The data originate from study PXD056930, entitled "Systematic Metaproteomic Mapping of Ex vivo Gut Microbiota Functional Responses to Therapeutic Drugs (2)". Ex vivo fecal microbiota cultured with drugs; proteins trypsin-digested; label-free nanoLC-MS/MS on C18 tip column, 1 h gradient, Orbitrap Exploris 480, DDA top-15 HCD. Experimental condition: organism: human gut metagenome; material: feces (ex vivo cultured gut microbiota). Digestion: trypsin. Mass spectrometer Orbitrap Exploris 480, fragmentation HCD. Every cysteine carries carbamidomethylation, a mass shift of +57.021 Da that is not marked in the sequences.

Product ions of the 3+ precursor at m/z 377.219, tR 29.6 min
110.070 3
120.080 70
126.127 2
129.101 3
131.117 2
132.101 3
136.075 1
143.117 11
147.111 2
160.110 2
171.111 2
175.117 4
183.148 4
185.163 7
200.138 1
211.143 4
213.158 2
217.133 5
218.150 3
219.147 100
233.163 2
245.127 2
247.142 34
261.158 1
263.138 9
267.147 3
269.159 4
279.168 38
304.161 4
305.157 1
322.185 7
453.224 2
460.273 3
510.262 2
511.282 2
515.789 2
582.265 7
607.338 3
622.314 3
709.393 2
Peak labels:
y(1) 175.117
y(2) 322.185
y(8)++ 515.789
b(2) 213.158
y(2)-NH3 305.157
a(2) 185.163
Imm-F 120.080
Proposed peptide: VLRPNLDFR
Probability: 30%
Other possibilities: something else (70%)
Measured neutral mass: 1128.635 Da